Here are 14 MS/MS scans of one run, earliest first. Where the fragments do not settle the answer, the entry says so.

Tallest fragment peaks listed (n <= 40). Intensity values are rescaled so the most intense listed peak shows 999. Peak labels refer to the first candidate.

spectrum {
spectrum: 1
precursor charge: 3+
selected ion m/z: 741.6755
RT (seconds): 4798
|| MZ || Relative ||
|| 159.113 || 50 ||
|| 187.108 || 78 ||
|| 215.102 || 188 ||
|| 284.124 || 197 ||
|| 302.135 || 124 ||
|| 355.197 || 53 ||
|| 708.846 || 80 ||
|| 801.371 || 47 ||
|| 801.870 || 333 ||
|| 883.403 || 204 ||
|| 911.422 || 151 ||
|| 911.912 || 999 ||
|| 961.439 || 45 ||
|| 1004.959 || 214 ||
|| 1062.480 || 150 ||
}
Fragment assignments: 708.846: y13(2+); 801.870: y15(2+) +GE; 883.403: y16(2+) +Y; 911.912: y17(2+) +G; 961.439: y18(2+) +V; 1004.959: y19(2+) +S; 215.102: b2 +VD; 302.135: b3 +S; 284.124: b3-H2O; 187.108: a2
Best match: VDSVGYGETRPVADN(+0.98)ATEEGR 0.60

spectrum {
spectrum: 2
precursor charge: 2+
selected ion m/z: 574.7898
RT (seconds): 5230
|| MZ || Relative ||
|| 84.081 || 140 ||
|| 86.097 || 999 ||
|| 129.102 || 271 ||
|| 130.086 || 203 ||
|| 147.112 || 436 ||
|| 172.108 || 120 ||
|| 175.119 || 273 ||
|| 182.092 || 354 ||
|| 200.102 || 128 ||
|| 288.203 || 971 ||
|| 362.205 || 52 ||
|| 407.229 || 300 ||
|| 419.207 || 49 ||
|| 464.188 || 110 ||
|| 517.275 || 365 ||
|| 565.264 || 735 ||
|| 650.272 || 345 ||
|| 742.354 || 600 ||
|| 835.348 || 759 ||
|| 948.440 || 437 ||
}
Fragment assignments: 175.119: y1 +R; 464.188: y3 +C(+57.02)E; 650.272: y4 +W; 200.102: b2 +QA; 182.092: b2-H2O; 172.108: a2; 84.081: imm K-NH3; 86.097: imm L/I
Best match: QAIGKWC(+57.02)ER at M+1 0.90; DFRPPEPYK 0.05

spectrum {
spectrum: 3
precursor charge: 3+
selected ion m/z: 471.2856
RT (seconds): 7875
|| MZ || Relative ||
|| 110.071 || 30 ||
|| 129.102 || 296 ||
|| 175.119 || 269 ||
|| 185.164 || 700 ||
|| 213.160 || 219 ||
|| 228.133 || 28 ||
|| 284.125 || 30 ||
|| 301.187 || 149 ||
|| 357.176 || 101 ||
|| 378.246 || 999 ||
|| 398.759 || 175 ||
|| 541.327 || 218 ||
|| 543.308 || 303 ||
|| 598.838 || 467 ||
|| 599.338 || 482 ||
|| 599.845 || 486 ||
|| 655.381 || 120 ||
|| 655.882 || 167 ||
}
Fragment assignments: 175.119: y1 +R; 378.246: y6(2+); 543.308: y10(2+); 599.845: y11(2+) +L; 213.160: b2 +VL; 541.327: b6; 185.164: a2
Best match: VLLSAGDPLTIRR at M+1 0.90

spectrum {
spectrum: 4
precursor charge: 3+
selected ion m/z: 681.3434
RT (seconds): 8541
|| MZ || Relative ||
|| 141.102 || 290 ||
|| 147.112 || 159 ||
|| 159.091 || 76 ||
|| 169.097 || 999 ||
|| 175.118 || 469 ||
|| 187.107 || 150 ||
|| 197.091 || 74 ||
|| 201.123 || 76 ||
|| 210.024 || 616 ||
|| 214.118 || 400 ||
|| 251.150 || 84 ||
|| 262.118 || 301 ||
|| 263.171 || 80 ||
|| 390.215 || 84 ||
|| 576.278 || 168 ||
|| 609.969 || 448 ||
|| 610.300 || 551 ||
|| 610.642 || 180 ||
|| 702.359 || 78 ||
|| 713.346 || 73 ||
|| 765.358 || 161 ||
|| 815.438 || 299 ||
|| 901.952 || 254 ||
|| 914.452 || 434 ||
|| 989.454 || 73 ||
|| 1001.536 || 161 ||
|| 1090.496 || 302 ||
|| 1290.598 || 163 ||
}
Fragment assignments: 147.112: y1 +K; 390.215: y3 +GW; 576.278: y5 +AD; 713.346: y6 +H; 989.454: y8 +FE; 1090.496: y9 +T; 1290.598: y11 +TV; 914.452: y16(2+); 609.969: y16(3+); 214.118: b2 +VN; 765.358: y13-NH3(2+); 197.091: b2-NH3; 159.091: imm W; 610.300: y16(3+) isotope
Best match: VNPAIQQTVTFEHADGWK at M+1 0.90

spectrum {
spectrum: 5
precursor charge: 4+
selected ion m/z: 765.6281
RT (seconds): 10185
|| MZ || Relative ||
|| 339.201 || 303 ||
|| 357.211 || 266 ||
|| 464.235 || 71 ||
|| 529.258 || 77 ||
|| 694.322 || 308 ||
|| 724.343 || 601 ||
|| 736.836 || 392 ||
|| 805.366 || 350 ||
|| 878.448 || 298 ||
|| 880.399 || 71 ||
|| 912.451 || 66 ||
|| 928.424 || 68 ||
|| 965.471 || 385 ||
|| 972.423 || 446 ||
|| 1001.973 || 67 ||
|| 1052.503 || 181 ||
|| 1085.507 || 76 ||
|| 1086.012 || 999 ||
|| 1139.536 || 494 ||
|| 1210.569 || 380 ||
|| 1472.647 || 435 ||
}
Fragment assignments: 880.399: y8; 1472.647: y14; 736.836: y14(2+); 805.366: y15(2+) +H; 928.424: y17(2+) +FV; 1001.973: y18(2+) +F; 1086.012: y20(2+) +PA; 724.343: y20(3+); 357.211: b4; 339.201: b4-H2O
Best match: IAATLASTGTPAFFVHPAEASHGDMGMITR at M+2 0.60

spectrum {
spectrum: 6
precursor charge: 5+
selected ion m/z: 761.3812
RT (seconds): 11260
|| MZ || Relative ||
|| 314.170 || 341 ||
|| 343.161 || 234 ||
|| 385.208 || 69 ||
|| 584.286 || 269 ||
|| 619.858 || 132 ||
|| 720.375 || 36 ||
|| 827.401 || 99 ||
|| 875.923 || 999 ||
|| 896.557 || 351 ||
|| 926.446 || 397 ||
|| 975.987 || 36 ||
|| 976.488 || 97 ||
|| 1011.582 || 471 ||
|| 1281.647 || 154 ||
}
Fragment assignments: 720.375: y7; 827.401: y15(2+); 875.923: y16(2+) +P; 584.286: y16(3+); 926.446: y17(2+) +T; 314.170: b3 +AEL; 385.208: b4 +A; 975.987: b19(2+); 343.161: internal DLGG; 976.488: b19(2+) isotope
Best match: AELAPVEADRTVDLGGAWVTPGLIDC(+57.02)HTHAVFGGNR at M+1 0.45; AELAPVDADRTVDLGGAWITPGLIDC(+57.02)HTHAVFGGNR at M+1 0.15

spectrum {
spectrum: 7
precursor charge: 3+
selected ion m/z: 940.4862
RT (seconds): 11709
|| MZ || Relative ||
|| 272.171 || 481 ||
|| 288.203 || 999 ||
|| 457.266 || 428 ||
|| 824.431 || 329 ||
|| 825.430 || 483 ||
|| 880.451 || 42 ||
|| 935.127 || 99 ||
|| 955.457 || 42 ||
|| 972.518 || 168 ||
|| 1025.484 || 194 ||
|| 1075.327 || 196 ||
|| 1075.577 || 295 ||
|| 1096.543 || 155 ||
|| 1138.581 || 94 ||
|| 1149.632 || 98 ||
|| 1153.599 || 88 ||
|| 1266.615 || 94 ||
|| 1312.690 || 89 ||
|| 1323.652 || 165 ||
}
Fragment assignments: 288.203: y2 +IR; 1025.484: y9; 1138.581: y10 +L; 1266.615: y11 +Q; 1323.652: y12 +G; 1096.543: y20(2+); 880.451: b8; 1149.632: b11 +GIV; 1312.690: b12 +Y
Best match: LSNTVIHN(+0.98)GIVYLAGQLANNHDADIR 0.85

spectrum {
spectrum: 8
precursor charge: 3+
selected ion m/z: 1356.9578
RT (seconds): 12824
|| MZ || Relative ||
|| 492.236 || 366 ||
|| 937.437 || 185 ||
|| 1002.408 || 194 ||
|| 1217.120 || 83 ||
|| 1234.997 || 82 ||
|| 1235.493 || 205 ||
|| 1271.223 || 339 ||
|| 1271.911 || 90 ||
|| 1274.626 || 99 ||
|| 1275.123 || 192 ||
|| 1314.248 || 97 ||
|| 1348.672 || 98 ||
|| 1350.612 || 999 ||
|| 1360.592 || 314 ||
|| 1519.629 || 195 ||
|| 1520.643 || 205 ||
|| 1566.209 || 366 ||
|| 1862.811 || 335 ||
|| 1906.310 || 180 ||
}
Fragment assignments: 492.236: y3 +MWR; 1002.408: y7; 1519.629: y11; 1234.997: y20(2+); 1566.209: y26(2+); 1862.811: y31(2+); 1906.310: y32(2+) +S; 1271.223: y32(3+); 937.437: b8; 1275.123: b23(2+); 1350.612: precursor-H2O(3+); 1235.493: y20(2+) isotope; 1520.643: y11 isotope
Best match: KKSPYSMDAN(+0.98)LLHISYEGGVLEDTWTEHEEDMWR at M+1 0.30; KKSPYSMDANLLHISYEGGVLEDTWTEHEEDMWR at M+2 0.30

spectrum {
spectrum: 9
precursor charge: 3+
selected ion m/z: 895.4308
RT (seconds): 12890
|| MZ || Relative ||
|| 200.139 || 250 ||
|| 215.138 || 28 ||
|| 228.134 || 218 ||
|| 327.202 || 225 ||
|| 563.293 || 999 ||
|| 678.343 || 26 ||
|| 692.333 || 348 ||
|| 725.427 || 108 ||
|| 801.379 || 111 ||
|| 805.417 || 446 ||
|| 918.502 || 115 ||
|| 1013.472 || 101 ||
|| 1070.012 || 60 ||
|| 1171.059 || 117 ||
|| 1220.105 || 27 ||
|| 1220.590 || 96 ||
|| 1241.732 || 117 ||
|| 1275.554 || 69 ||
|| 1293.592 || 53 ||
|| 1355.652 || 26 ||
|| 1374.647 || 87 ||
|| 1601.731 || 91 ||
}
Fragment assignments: 563.293: y5; 692.333: y6 +E; 805.417: y7 +L; 918.502: y8 +L; 228.134: b2 +NL; 200.139: a2
Best match: NLMLNRPSTSEEMDFLLEPGSRF at M+1 0.50; NLMLN(+0.98)RPSTSEEMDFLLEPGSRF 0.10

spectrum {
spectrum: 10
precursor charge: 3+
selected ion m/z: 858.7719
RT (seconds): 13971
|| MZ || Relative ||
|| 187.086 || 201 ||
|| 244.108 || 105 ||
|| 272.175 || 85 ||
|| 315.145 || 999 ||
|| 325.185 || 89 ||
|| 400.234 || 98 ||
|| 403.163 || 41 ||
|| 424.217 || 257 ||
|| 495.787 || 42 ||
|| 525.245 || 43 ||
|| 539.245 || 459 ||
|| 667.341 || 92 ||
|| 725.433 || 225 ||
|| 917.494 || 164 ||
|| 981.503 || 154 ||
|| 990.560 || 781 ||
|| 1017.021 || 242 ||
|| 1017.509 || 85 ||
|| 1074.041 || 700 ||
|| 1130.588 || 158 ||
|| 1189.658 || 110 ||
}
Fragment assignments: 424.217: y4; 539.245: y5 +N(+0.98); 667.341: y6 +K; 990.560: y9 +PLL; 495.787: y9(2+); 1189.658: y11 +AQ; 981.503: y17(2+); 1017.021: y18(2+) +A; 1074.041: y19(2+) +N; 1130.588: y20(2+) +I; 315.145: b3 +AGW; 525.245: b5-NH3; 244.108: internal GW; 403.163: internal LEC(+57.02)
Best match: AGWINAEQLEC(+57.02)LAQPLLKN(+0.98)GYGK 0.90

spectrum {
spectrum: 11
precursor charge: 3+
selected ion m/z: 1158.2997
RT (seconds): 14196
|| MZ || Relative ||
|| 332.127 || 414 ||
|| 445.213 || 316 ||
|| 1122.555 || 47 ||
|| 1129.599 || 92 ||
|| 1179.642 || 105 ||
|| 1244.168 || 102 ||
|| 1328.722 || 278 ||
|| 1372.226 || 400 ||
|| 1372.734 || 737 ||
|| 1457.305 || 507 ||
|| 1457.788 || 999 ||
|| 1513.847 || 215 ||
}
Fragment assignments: 1122.555: y9; 1129.599: y19(2+); 1328.722: y23(2+); 1372.226: y24(2+) +S; 1457.305: y26(2+) +GL; 1513.847: y27(2+) +I; 332.127: b3 +MAE; 445.213: b4 +I; 1372.734: y24(2+) isotope
Best match: MAEIIGLSGLEVHPLVLATYLKKEEEEGFVR at M+2 0.60

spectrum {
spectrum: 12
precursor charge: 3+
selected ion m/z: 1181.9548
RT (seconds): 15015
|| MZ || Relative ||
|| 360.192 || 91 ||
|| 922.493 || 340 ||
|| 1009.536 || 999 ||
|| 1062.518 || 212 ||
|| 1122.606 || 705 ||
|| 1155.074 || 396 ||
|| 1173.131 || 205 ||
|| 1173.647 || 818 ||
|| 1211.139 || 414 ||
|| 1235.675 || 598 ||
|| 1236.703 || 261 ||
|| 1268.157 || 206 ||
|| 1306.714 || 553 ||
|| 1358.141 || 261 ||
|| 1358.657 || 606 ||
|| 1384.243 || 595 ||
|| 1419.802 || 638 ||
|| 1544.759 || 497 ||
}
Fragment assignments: 922.493: y9; 1009.536: y10 +S; 1122.606: y11 +L; 1235.675: y12 +L; 1306.714: y13 +A; 1419.802: y14 +L; 1173.131: y23(2+); 1384.243: y27(2+); 1062.518: b21(2+); 1211.139: b24(2+) +LAL
Best match: LTGTGSC(+57.02)VFGAFPSKAEADKVLALLSATQTGFVAK at M+1 0.60

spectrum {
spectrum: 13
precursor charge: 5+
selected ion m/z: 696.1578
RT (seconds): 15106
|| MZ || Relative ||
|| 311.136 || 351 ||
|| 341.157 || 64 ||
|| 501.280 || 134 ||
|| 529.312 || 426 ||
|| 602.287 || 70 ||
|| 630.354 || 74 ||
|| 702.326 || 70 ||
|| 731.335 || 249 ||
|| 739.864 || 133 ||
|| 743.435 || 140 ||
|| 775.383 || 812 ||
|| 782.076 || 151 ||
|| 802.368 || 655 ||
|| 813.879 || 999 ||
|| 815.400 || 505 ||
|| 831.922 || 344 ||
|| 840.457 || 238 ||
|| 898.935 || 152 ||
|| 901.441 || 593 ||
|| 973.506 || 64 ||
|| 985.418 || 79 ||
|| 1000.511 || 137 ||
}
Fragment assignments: 602.287: y4; 731.335: y5 +E; 802.368: y6 +A; 901.441: y7 +V; 1000.511: y8 +V; 702.326: b6; 815.400: b7 +L; 782.076: b21(3+)
Best match: LMRDEGLVTSNEPFKNLLTQGMVVAETYYR at M+2 0.80

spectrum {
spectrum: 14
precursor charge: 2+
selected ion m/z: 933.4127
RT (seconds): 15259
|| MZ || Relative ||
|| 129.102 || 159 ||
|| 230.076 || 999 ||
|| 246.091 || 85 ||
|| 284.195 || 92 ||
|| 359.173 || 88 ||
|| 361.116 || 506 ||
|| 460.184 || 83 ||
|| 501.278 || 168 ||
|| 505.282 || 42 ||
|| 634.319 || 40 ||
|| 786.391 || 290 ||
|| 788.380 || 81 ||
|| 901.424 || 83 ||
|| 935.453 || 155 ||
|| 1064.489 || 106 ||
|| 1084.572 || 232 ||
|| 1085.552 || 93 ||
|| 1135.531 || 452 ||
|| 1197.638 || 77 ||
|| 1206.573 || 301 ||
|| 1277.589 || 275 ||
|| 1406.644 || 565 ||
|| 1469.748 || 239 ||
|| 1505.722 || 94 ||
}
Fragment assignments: 505.282: y4; 634.319: y5 +E; 935.453: y8 +ATE; 1064.489: y9 +E; 1135.531: y10 +A; 1206.573: y11 +A; 1277.589: y12 +A; 1406.644: y13 +E; 1505.722: y14 +V; 230.076: b2 +N(+0.98)N; 361.116: b3 +M; 460.184: b4 +V; 129.102: y1-H2O; 246.091: internal NM; 359.173: internal LMN
Best match: N(+0.98)NMVEAAAEATEELMNK 0.50; NN(+0.98)MVEAAAEATEELMNK 0.45

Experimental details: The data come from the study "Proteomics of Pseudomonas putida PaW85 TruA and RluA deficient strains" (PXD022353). The sample is from Pseudomonas putida KT2440. The sample: strain: PaW85 (KT2440 isogenic); material: whole cells; genotype: rluA deletion; medium: M9 glucose + casamino acids; time: mid-log phase. The protein sample was treated with trypsin for digestion. Recorded on LTQ Orbitrap XL.